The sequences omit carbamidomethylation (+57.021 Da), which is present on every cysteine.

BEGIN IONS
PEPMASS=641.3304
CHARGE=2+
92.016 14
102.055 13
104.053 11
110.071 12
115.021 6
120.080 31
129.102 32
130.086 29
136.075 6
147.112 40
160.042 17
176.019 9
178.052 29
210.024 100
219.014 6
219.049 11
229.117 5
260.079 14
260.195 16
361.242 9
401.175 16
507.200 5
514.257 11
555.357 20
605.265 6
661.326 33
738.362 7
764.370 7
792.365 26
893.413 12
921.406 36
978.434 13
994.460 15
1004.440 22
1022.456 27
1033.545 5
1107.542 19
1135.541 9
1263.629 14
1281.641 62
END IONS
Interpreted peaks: 147.112 = y1; 260.195 = y2; 361.242 = y3; 401.175 = b3; 514.257 = b4; 661.326 = b5; 792.365 = b6; 921.406 = b7; 1022.456 = b8; 1135.541 = b9; 129.102 = y1-H2O; 130.086 = y1-NH3; 1004.440 = b8-H2O; 764.370 = a6; 893.413 = a7; 994.460 = a8; 1107.542 = a9; 1281.641 = precursor; 229.117 = int(DI); 102.055 = imm E; 104.053 = imm M; 120.080 = imm F
Candidate: REDIFMETLK [0.99]
Modifications: none | Molecular formula: C56H92N14O18S | Calculated monoisotopic mass: 1280.6435 Da | Precursor mass error: +2.2 ppm | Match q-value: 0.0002 | Source protein: Zinc-alpha-2-glycoprotein (AZGP1, P25311) | Residues: 93-102 | Neutral mass: 1280.646 Da | Residues whose order the peaks leave open: R1-D3

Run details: The analysed material came from Homo sapiens. Enzymatic digestion was performed using trypsin. Source instrument: Q Exactive Plus. Peaks come from MaxQuant's processed lists, in which most multiply charged fragments are given as 1+.